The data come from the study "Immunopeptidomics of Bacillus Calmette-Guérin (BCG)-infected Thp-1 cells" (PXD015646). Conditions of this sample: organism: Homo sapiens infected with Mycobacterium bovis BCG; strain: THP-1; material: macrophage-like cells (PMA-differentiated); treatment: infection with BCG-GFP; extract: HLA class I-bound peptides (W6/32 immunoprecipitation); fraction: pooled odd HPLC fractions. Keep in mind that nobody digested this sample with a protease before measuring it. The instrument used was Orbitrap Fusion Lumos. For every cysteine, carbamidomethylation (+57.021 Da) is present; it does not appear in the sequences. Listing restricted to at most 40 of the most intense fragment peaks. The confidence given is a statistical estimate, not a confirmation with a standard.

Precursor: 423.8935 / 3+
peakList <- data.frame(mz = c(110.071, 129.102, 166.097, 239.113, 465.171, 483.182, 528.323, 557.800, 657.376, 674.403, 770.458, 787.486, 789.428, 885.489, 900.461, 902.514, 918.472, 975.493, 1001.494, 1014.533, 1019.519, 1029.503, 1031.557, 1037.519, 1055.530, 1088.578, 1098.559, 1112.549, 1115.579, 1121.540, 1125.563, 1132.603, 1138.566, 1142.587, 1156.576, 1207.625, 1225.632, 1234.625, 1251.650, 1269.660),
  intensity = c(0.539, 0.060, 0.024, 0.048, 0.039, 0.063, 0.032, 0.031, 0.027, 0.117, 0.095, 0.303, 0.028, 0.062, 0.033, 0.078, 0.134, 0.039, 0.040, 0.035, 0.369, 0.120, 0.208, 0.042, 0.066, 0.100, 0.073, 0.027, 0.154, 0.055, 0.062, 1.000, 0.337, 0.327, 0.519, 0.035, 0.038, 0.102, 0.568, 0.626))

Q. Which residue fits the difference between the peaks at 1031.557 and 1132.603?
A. The spacing of 101.046 matches threonine (T), whose residue mass is 101.048.

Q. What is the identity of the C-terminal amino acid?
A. Residue: leucine or isoleucine (L/I).

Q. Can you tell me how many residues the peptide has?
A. The peptide is 10 residues long.

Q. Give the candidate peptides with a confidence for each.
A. {"HTEDNKRRTL": "very strong"}

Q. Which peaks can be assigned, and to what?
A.
| m/z | ion |
|---|---|
| 787.486 | y6 |
| 902.514 | y7 |
| 1031.557 | y8 |
| 1132.603 | y9 |
| 239.113 | b2 |
| 483.182 | b4 |
| 1037.519 | b8 |
| 1138.566 | b9 |
| 528.323 | y4-NH3 |
| 770.458 | y6-NH3 |
| 885.489 | y7-NH3 |
| 1014.533 | y8-NH3 |
| 1115.579 | y9-NH3 |
| 557.800 | y9-H2O++ |
| 465.171 | b4-H2O |
| 1019.519 | b8-H2O |
| 1121.540 | b9-NH3 |
| 1269.660 | p |
| 110.071 | imm. H |

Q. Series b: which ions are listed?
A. b2, b4, b8 and b9.

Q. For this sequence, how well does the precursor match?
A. Computed m/z 423.8935, giving +0.1 ppm error.

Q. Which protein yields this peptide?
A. Nuclear transcription factor Y subunit gamma (NFYC, Q13952, Homo sapiens), residues 87 to 96.